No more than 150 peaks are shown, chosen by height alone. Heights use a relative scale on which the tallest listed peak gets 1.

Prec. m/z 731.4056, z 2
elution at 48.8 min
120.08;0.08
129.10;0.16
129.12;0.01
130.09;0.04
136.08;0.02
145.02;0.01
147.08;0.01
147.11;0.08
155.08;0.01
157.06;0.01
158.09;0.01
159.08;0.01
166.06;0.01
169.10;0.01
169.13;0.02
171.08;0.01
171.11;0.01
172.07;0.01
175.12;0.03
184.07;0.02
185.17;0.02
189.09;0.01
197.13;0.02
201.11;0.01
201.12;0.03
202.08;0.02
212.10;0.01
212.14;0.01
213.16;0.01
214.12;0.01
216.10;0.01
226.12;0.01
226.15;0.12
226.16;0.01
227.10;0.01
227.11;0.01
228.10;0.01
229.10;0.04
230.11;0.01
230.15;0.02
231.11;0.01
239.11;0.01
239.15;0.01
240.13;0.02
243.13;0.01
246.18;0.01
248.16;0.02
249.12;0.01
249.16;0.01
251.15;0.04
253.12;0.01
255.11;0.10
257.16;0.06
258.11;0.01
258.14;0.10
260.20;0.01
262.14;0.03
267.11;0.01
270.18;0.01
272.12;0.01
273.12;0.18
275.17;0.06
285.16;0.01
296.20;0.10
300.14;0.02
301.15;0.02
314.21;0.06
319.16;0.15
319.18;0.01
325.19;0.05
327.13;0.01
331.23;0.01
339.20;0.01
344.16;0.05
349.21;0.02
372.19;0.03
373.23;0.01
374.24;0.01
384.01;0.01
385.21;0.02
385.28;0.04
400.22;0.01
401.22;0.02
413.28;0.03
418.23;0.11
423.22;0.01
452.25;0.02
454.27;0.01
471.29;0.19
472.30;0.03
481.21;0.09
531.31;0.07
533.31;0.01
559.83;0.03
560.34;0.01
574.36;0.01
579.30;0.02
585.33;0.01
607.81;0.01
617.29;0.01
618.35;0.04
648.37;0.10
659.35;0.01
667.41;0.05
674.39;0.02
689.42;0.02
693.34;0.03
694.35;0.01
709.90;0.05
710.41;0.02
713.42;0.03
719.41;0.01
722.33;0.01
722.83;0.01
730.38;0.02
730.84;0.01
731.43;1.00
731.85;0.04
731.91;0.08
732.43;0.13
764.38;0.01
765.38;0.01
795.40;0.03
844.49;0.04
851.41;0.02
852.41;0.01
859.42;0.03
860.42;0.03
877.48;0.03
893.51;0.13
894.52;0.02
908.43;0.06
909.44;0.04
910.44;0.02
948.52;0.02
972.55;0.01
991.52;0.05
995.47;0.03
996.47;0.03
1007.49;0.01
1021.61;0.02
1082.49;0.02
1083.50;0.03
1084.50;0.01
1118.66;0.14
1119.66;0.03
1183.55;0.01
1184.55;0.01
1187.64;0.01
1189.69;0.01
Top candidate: [+43.0058]-ASAAPKPEPVPVQK
Conf.: 85%
Modifications: carbamylation on the N-terminus | Molecular formula: C65H108N18O20 | Theoretical neutral mass: 1460.7987 Da | Mass error: -1.4 ppm | Matched intensity: 36%
What each peak is: 129.10 (y1-H2O) | 130.09 (y1-NH3) | 147.11 (y1) | 184.07 (b2-H2O) | 202.08 (b2) | 212.10 (int SAA-H2O) | 230.11 (int SAA) | 240.13 (int AAP) | 255.11 (b3-H2O) | 257.16 (y2-H2O) | 258.14 (y2-NH3) | 273.12 (b3) | 275.17 (y2) | 296.20 (int VPV) | 325.19 (int PVQ) | 344.16 (b4) | 374.24 (y3) | 423.22 (int PEPV) | 452.25 (int PKPE) | 454.27 (y4-NH3) | 471.29 (y4) | 472.30 (y4 13C) | 559.83 (y10^2) | 560.34 (y10^2 13C) | 585.33 (b12-H2O^2) | 648.37 (int PKPEPV) | 667.41 (y6) | 674.39 (y13^2) | 795.40 (b8) | 893.51 (y8) | 894.52 (y8 13C) | 991.52 (b10) | 1021.61 (y9) | 1118.66 (y10) | 1119.66 (y10 13C) | 1187.64 (b12) | 1189.69 (y11)

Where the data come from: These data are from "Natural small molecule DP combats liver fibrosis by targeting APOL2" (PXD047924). The sample originates from Homo sapiens. Enzymatic digestion was performed using trypsin. Spectra were acquired by HCD fragmentation; the instrument was Q Exactive.